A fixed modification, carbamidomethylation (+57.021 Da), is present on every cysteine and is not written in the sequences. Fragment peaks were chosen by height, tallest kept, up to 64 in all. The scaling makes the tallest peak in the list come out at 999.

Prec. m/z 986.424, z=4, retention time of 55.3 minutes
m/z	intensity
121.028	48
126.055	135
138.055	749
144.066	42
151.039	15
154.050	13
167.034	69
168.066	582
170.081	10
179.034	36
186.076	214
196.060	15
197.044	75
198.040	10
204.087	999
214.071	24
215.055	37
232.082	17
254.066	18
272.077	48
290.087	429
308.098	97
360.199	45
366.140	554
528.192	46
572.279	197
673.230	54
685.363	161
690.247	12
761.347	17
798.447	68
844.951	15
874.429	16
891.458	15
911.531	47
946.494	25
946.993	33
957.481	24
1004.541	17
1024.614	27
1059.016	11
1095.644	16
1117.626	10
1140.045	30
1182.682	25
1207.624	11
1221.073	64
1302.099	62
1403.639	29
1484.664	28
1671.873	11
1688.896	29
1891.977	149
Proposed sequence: YTGN(+2253.78)ASALLILPDQGR (fairly high)
PTMs: an N-glycan of composition HexNAc4Hex7NeuGc1 on N4
Theoretical neutral mass: 3941.6669 Da
Backbone bonds with an ion: 8 of 15
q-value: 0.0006
Protein match: Serine protease inhibitor A3K (Serpina3k, P07759)
Position in protein: 267-282
Protein's organism: Mus musculus
Observed mass: 3941.667 Da
Order taken from the database: Y1-A5, P12-D13, Q14-R16
Fragment annotation: HexNAc fragment = 138.055, HexNAc fragment = 144.066, HexNAc-2H2O = 168.066, HexNAc-H2O = 186.076, HexNAc = 204.087, NeuGc-H2O = 290.087, NeuGc = 308.098, y3 = 360.199, HexHexNAc = 366.140, Hex2HexNAc = 528.192, y5 = 572.279, y6 = 685.363, b8-NH3 = 761.347, y7 = 798.447, Y0++ = 844.951, b9-NH3 = 874.429, b9 = 891.458, y8 = 911.531, Y1++ = 946.494, Y1++ M+1 = 946.993, b10 = 1004.541, y9 = 1024.614, y10 = 1095.644, b11 = 1117.626, y11 = 1182.682, Y0 = 1688.896, Y1 = 1891.977

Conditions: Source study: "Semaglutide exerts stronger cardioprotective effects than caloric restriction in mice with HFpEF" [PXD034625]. The sample material stems from Mus musculus. The sample: material: blood plasma. Protein digestion was performed with trypsin. Fragmentation | HCD.